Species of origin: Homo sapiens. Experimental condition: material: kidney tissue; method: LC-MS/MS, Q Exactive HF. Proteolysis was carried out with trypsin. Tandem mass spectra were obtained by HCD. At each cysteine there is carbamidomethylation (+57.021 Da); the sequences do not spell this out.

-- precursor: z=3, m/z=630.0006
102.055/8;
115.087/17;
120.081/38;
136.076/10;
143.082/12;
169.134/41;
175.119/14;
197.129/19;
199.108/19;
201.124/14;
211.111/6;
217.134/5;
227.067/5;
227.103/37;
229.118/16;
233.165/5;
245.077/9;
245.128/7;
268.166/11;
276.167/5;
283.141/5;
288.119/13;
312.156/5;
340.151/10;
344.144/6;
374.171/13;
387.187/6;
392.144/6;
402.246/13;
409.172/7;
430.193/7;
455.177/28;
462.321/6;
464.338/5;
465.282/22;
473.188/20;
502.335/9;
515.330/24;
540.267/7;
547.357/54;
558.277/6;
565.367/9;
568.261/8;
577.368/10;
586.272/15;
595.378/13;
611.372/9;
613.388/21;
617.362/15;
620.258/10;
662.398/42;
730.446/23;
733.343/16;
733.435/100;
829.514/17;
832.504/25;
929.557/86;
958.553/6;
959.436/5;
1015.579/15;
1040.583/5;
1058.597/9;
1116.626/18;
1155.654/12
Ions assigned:
- 175.119: y1 +R
- 402.246: y3 +NL
- 515.330: y4 +L
- 662.398: y5 +F
- 733.435: y6 +A
- 832.504: y7 +V
- 929.557: y8 +P
- 465.282: y8^2
- 1058.597: y9 +E
- 1155.654: y10 +P
- 245.077: b2 +ED
- 473.188: b4 +LD
- 586.272: b5 +I
- 733.343: b6 +F
- 959.436: b8 +PE
- 1040.583: y9-18
- 227.067: b2-18
- 340.151: b3-18
- 455.177: b4-18
- 568.261: b5-18
- 102.055: a1
- 558.277: a5
- 169.134: PV-28 internal
- 197.129: PV internal
- 199.108: PE-28 internal
- 201.124: DL-28 internal
- 217.134: FP-28 internal
- 227.103: PE internal
- 229.118: DL internal
- 245.128: FP internal
- 268.166: PVA internal
- 344.144: DLD internal
- 374.171: FPE internal
- 120.081: immonium F
Call: EDLDIFPEPVAFLNLR
Conf.: 0.99
Modified residues: none | Formula: C88H134N20O26 | Calculated monoisotopic mass: 1886.9778 Da | Mass error: +1.1 ppm | Bonds covered: 12 of 15 | Taxon: Homo sapiens | Measured neutral mass: 1886.980 Da